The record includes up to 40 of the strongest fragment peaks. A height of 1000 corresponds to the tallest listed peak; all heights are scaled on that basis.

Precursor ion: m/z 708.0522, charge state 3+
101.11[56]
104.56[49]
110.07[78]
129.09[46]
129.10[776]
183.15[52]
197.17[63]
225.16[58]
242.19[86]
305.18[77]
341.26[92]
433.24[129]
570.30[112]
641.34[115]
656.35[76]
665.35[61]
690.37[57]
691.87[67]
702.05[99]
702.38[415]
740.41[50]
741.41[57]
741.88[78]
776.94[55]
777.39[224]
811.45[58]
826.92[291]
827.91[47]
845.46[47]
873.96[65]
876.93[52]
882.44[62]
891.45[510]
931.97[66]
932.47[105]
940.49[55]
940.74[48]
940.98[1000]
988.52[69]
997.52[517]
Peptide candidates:
* KLVEVAEREGAEAVAHGATGK | 99%
Modifications: none
Molecular formula: C90H152N28O31
Calculated mass: 2121.1178 Da
Precursor mass error: +8.0 ppm
Share of listed intensity explained: 92%
Bonds covered: 15 of 20
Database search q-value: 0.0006
Protein match: Argininosuccinate synthase (argG, A0A1M6J1U4)
Annotated peaks: 101.11 [a1]; 110.07 [imm H]; 129.10 [y1-H2O]; 225.16 [b2-NH3]; 242.19 [b2]; 305.18 [y3]; 341.26 [b3]; 433.24 [y5]; 570.30 [y6]; 641.34 [y7]; 656.35 [b12++]; 665.35 [y20+++]; 691.87 [b13++]; 702.05 [prec-H2O+++]; 702.38 [prec-NH3+++]; 740.41 [y8]; 741.41 [b14++]; 741.88 [y15++]; 777.39 [y16++]; 811.45 [y9]; 826.92 [y17++]; 845.46 [b16++]; 873.96 [b17++]; 882.44 [y18-H2O++]; 891.45 [y18++]; 931.97 [y19-H2O++]; 932.47 [y19-NH3++]; 940.49 [y10]; 940.98 [y19++]; 988.52 [b20++]; 997.52 [y20++]

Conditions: The sample material stems from Desulfofundulus sp. TPOSR. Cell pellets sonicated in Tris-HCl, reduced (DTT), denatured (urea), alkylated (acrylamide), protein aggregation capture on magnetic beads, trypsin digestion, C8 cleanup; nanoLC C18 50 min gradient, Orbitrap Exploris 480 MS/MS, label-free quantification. Experimental condition: strain: TPOSR (DSM 110707); genome: GCF_011393055.1; material: cells; treatment: methanol (20 mM) as electron donor; time: mid-exponential phase. Proteolysis: trypsin. Instrument used: Orbitrap Exploris 480. Fragmentation used: HCD.